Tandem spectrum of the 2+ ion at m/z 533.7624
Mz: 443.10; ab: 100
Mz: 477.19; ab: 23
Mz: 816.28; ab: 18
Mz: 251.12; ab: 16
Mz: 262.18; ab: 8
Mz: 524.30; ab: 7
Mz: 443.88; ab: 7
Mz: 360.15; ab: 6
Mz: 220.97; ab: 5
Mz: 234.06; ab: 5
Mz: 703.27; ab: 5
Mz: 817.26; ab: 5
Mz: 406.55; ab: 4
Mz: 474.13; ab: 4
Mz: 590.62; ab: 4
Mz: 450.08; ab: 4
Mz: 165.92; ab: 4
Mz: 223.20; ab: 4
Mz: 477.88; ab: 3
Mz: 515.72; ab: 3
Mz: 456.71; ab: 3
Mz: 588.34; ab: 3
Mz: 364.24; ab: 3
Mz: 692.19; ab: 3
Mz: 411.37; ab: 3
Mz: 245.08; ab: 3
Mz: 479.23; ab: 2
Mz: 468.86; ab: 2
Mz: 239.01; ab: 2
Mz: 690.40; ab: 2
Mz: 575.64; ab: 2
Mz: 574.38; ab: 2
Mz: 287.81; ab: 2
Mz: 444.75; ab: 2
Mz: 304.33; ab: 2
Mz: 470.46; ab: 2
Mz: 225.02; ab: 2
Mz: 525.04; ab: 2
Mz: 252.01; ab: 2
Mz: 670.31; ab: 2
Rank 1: IHIDNPDDK
Chance of being right: 0.99
Calculated monoisotopic mass: 1065.5091 Da; Bond coverage: 7 of 8; From protein: Phosphoribosylamine--glycine ligase (purD, D6GSD6); Species: Filifactor alocis; Observed mass: 1065.510 Da; Residues the ladder does not order: D8-K9
Annotation: {"y2+": 262.18, "y4+": 474.13, "y5+": 588.34, "y6+": 703.27, "y7+": 816.28, "y8++": 477.19, "b2+": 251.12, "b3+": 364.24, "b4+": 479.23, "b6+": 690.40, "y2-NH3+": 245.08, "y3-NH3+": 360.15, "a2+": 223.20, "y7+ isotope": 817.26}

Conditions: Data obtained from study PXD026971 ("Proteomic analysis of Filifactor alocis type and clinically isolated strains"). Sample organism: Filifactor alocis. Sample conditions: material: cells; medium: fastidious anaerobe agar; time: 3 days; extract: tryptic digest (PreOmics iST). Proteins were digested with trypsin. Fragmentation by HCD; spectra measured on Orbitrap Fusion. MS2 resolution: low (0.5 m/z tolerance).